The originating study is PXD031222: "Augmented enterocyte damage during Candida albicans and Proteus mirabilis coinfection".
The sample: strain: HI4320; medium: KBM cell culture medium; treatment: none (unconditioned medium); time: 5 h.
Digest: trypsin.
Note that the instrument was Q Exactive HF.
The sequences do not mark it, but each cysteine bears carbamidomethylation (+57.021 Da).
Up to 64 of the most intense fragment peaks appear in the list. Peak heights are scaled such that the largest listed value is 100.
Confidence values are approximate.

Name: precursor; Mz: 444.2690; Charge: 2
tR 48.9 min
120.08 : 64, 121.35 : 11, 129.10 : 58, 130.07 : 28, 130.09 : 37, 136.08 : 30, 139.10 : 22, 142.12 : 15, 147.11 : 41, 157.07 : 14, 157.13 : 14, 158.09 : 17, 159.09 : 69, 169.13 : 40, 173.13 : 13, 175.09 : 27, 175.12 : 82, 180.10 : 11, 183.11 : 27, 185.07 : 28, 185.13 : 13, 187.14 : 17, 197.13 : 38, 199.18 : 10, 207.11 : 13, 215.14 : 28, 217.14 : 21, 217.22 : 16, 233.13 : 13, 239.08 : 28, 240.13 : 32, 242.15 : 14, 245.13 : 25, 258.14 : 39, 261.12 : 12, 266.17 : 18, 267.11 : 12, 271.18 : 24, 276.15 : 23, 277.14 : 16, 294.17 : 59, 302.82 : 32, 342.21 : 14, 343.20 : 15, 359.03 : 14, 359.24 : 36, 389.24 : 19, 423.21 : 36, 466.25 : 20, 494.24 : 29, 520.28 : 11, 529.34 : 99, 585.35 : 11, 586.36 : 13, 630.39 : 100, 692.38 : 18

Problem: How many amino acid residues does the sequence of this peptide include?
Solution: Its length is 9 residues.

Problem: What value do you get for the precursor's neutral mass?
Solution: 886.523 Da, where the mass equals 2 times (m/z − 1.00728).

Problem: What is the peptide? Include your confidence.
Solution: GSLTGLAIR
Probability: 0.95

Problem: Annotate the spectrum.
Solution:
y6 630.39
y5 529.34
y1 175.12
b3 258.14
y3 359.24
b3-H2O 240.13
y2-NH3 271.18
y1-NH3 158.09
y3-NH3 342.21
GLA internal 242.15